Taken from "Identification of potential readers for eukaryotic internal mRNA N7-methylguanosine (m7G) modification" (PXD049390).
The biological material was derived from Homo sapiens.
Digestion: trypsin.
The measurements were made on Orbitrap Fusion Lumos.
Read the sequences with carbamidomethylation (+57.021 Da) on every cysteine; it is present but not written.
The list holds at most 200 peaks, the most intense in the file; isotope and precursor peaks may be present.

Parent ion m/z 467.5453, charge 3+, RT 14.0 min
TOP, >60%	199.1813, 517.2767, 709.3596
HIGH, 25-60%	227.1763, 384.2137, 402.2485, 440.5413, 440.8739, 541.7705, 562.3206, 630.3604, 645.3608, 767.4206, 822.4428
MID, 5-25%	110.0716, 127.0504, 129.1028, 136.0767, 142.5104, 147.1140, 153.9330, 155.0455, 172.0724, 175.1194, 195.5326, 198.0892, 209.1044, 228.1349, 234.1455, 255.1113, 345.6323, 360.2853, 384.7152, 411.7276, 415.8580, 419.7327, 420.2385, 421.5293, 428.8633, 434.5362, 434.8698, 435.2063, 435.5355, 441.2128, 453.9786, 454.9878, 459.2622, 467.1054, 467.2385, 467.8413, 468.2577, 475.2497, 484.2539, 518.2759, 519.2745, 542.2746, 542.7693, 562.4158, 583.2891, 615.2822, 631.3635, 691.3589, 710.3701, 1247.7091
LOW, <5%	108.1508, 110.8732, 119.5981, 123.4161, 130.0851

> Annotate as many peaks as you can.
110.0716 imm(H), 155.0455 b2-NH3, 172.0724 b2, 175.1194 y1, 255.1113 b3-CH4SO, 384.2137 y6++, 384.7152 y6++ 13C, 402.2485 y3, 419.7327 y7++, 420.2385 y7++ 13C, 475.2497 y8-H2O++, 484.2539 y8++, 517.2767 y4, 518.2759 y4 13C, 519.2745 y4 13C2, 541.7705 y9++, 542.2746 y9++ 13C, 583.2891 y10-CH4SO++, 615.2822 y10++, 630.3604 y5, 631.3635 y5 13C, 767.4206 y6

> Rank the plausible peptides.
  GNM(ox)DEAHIDQVR - confident

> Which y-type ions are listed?
y1, y3, y4, y5, y6, y7, y8, y9 and y10.

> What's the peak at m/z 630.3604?
The peak at m/z 630.3604 comes from y5, that is, the last 5 residues (IDQVR), charge 1+.

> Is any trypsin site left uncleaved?
Missed sites: 0.

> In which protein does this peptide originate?
Lysine-rich nucleolar protein 1 (KNOP1, Q1ED39), residues 320 to 331.